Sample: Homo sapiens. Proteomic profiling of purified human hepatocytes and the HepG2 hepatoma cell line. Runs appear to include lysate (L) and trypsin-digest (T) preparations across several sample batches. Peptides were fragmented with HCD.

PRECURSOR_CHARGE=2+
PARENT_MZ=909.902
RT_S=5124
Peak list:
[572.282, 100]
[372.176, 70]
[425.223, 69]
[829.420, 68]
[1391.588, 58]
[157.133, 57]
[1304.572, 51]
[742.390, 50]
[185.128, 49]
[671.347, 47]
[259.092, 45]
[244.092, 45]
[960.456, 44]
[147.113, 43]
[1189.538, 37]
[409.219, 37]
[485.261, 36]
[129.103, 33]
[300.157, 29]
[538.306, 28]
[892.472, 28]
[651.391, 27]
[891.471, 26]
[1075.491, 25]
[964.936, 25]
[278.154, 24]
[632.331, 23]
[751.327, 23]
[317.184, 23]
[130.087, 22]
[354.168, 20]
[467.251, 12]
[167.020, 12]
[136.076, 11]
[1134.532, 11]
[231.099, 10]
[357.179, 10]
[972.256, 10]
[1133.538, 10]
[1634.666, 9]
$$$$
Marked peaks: 409.219 is y3; 572.282 is y4; 671.347 is y5; 742.390 is y6; 829.420 is y7; 960.456 is y8; 1075.491 is y9; 1189.538 is y10; 1304.572 is y11; 1391.588 is y12; 1634.666 is y14; 185.128 is b2; 300.157 is b3; 751.327 is y13-H2O^2; 157.133 is a2; 244.092 is DQ internal; 357.179 is LDQ internal; 136.076 is imm Y
Suggested sequence: ALDQSDNDMSAVYRAY, 99%
Molecular formula: C76H115N21O29S; Theoretical neutral mass: 1817.7890 Da; Cleavages seen: 12 of 15; Species: Homo sapiens; Neutral mass: 1817.789 Da; Order not fixed by the main ion series: A1-L2, R14-Y16